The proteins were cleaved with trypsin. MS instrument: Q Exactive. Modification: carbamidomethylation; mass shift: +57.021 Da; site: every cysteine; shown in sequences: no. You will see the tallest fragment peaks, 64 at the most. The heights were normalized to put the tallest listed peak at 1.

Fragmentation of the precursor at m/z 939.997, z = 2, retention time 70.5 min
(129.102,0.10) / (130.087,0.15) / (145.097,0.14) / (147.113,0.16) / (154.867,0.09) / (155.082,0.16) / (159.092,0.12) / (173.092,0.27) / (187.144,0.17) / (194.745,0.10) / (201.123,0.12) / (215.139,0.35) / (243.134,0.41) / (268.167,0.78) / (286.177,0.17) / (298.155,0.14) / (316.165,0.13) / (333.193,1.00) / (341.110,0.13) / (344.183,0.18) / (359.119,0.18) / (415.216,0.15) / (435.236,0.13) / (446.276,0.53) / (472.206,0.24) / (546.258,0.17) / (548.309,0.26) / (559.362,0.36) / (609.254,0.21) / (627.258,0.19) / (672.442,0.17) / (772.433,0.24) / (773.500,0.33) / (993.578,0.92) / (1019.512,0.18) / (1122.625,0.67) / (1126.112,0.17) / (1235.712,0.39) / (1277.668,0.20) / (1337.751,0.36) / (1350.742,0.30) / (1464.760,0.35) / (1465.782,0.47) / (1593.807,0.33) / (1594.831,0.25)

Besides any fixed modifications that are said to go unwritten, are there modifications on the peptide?
No, none.

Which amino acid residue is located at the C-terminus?
K, lysine.

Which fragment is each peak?
y(1) +K 147.113; y(2) +W 333.193; y(3) +L 446.276; y(4) +L 559.362; y(5) +L 672.442; y(6) +T 773.500; y(8) +GY 993.578; y(9) +E 1122.625; y(10) +L 1235.712; y(11) +D 1350.742; y(12) +N 1464.760; y(13) +E 1593.807; b(2) +AT 173.092; b(3) +L 286.177; b(4) +E 415.216; y(1)-18 129.102; y(1)-17 130.087; y(2)-17 316.165; b(2)-18 155.082; b(3)-18 268.167; b(6)-17 627.258; a(2) 145.097; internal TL-28 187.144; internal TL 215.139; internal LE 243.134; internal END-18 341.110; internal TLE 344.183; internal END 359.119; internal LEND 472.206; imm(W) 159.092

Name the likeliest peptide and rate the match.
ATLENDLEGYTLLLWK (very strong)

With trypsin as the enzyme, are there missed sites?
Missed sites: 0.

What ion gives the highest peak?
The peak at m/z 333.193 is assigned to y(2), which represents the last 2 residues (WK), charge 1+.